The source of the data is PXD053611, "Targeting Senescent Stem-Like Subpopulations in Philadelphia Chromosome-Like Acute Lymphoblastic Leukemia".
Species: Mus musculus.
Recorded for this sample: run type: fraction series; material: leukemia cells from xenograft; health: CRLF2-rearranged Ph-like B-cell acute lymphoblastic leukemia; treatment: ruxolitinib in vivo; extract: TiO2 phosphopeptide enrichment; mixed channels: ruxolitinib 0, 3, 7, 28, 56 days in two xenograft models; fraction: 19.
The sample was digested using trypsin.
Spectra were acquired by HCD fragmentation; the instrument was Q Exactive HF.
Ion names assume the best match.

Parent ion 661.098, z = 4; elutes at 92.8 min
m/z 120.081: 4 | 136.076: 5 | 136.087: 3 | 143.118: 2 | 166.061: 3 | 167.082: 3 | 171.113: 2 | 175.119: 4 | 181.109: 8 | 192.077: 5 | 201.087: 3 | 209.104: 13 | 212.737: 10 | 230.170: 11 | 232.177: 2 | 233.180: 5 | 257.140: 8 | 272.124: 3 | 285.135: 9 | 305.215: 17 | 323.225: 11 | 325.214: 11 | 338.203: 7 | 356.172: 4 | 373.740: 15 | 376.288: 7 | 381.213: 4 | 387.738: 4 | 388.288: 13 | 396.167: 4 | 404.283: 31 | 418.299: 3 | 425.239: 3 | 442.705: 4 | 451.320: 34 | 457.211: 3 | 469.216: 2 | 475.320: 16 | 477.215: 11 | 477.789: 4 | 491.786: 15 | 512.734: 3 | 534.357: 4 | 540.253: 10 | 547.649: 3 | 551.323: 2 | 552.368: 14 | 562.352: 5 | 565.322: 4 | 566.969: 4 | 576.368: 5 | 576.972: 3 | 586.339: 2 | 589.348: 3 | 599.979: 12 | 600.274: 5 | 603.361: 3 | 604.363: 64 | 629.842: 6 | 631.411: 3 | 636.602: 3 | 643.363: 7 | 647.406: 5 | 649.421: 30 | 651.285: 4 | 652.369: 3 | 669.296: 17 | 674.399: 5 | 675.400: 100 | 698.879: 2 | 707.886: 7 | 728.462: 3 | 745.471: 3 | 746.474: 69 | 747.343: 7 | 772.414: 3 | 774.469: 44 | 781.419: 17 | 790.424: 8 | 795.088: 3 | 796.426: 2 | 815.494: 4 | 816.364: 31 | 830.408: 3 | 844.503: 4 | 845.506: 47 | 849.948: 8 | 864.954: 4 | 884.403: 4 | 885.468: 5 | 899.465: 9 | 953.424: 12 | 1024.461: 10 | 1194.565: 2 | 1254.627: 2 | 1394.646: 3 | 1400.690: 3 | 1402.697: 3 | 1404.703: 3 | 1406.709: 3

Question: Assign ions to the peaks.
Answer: 120.081 = immonium F, 143.118 = int. AV-CO, 171.113 = int. AV, 181.109 = int. AH-CO, 201.087 = int. AE, 209.104 = int. AH, 257.140 = int. HF-CO, 272.124 = int. AEA, 285.135 = int. HF, 305.215 = tag ion, 325.214 = y3^2+, 356.172 = int. AHF, 373.740 = y4^2+, 376.288 = a1, 404.283 = b1, 451.320 = y1, 475.320 = b2, 491.786 = b7^2+, 534.357 = y2-H2O, 552.368 = y2, 565.322 = b8^2+, 576.368 = a3, 576.972 = b13^3+, 604.363 = b3, 629.842 = b9^2+, 631.411 = y3-H2O, 636.602 = p-H3PO4^4+, 643.363 = y9-H3PO4^2+, 647.406 = a4, 649.421 = y3, 675.400 = b4, 707.886 = y10-H3PO4^2+, 728.462 = y4-H2O, 746.474 = y4, 774.469 = b5, 781.419 = y11-H3PO4^2+, 815.494 = y5-H3PO4, 830.408 = y11^2+, 845.506 = b6, 849.948 = y12-H3PO4^2+, 864.954 = b13^2+, 885.468 = y13-H3PO4^2+, 899.465 = b14-H3PO4^2+

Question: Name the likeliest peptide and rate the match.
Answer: [+304.2071]-VAEAVAHFEAQRDS[+79.9663]PPTK[+304.2071], probability 99%

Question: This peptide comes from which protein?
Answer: F-box only protein 46 (Fbxo46, Q8BG80), residues 227 to 244.

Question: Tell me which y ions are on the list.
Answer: y1, y2, y3, y4 and y11.

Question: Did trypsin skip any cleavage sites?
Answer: The number of missed sites is 1: after R12.